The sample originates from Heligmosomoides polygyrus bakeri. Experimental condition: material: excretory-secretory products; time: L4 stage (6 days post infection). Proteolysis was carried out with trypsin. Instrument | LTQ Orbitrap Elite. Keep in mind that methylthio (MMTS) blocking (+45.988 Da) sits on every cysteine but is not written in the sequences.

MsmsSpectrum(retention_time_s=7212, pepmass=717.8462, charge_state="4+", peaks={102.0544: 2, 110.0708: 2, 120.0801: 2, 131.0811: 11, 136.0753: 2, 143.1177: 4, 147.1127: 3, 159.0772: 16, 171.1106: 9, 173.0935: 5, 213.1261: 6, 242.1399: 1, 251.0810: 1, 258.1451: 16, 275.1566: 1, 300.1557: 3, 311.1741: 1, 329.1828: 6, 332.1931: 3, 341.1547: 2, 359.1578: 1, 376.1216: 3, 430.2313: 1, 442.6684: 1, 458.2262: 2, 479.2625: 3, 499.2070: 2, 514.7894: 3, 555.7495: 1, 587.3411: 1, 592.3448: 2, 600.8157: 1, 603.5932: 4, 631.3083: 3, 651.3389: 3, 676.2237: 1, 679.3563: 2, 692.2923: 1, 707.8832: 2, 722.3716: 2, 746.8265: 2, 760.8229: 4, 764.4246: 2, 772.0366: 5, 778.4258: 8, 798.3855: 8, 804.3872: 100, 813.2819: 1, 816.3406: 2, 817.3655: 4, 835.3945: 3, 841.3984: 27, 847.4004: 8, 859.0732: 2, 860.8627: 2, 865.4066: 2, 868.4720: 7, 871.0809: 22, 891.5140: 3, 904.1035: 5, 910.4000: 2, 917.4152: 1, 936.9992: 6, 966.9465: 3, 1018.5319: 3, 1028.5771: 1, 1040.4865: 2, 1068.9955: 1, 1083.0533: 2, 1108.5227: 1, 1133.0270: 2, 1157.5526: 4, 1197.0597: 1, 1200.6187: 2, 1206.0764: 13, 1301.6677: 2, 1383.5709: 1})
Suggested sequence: SAVAEPCEYHHALLTGDHIWLFGQK [0.99]
Mods: only the fixed ones | Calculated mass: 2867.3523 Da | Error: +1.2 ppm | Intensity explained: 71% | Backbone bonds with an ion: 21 of 24 | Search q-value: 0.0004
Annotation:
102.0544 immonium E
110.0708 immonium H
120.0801 immonium F
131.0811 a(2)
136.0753 immonium Y
147.1127 y(1)
159.0772 b(2)
258.1451 b(3)
300.1557 int VAE
311.1741 b(4)-H2O
329.1828 b(4)
332.1931 y(3)
430.2313 a(5)
458.2262 b(5)
479.2625 y(4)
514.7894 y(8) 2+
592.3448 y(5)
600.8157 y(10) 2+
651.3389 y(11) 2+
676.2237 int PCEYH
679.3563 y(17) 3+
707.8832 y(12) 2+
722.3716 y(18) 3+
764.4246 y(13) 2+
772.0366 y(19) 3+
778.4258 y(6)
804.3872 y(20) 3+
813.2819 int PCEYHH
847.4004 y(21) 3+
865.4066 b(23) 3+
868.4720 y(15) 2+
871.0809 y(22) 3+
891.5140 y(7)
904.1035 y(23) 3+
936.9992 y(16) 2+
1018.5319 y(17) 2+
1028.5771 y(8)
1083.0533 y(18) 2+
1157.5526 y(19) 2+
1200.6187 y(10)
1206.0764 y(20) 2+
1301.6677 y(11)